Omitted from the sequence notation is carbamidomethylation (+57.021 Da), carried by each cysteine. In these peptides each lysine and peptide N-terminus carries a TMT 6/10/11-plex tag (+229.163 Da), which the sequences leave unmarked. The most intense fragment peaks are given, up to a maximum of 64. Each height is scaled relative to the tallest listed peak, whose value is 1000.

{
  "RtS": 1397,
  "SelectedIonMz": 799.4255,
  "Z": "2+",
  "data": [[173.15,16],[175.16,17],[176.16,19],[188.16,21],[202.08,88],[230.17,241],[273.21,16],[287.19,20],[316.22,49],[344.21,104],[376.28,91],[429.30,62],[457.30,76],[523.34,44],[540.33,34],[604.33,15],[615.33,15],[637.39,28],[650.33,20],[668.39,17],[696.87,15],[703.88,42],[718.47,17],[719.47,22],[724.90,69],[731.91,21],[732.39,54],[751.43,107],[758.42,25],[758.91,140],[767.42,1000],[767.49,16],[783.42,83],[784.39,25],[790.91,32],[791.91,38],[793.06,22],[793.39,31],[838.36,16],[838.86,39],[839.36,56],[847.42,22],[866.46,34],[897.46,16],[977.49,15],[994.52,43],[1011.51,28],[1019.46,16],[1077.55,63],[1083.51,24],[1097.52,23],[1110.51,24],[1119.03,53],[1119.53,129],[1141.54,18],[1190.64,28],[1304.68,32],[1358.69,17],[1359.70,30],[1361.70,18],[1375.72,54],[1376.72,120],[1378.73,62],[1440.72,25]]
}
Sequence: NLM(ox)QDNNFK [firm]
PTMs: oxidation on M3 | Elemental formula: C63[13C]8H114N16[15N]2O21S | Matched intensity: 61% | Cleavages seen: 8 of 8 | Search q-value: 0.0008
Annotation: 230.17 (cleaved tag) | 316.22 (a1) | 344.21 (b1) | 376.28 (y1) | 429.30 (a2) | 457.30 (b2) | 523.34 (y2) | 540.33 (b3-CH4SO) | 604.33 (b3) | 637.39 (y3) | 668.39 (b4-CH4SO) | 732.39 (b4) | 751.43 (y4) | 767.42 (parent-CH4SO^2+) | 783.42 (b5-CH4SO) | 790.91 (parent-NH3^2+) | 847.42 (b5) | 866.46 (y5) | 897.46 (b6-CH4SO) | 977.49 (y6-NH3) | 994.52 (y6) | 1011.51 (b7-CH4SO) | 1077.55 (y7-CH4SO) | 1141.54 (y7) | 1190.64 (y8-CH4SO)

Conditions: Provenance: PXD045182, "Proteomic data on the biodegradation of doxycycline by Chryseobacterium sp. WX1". Sample origin: Chryseobacterium sp. P567. The sample: strain: WX1; material: cells; time: 24 h; medium: doxycycline degradation medium. Proteolytic enzyme: trypsin. The fragmentation method was HCD, and the measurements were made on Orbitrap Exploris 480.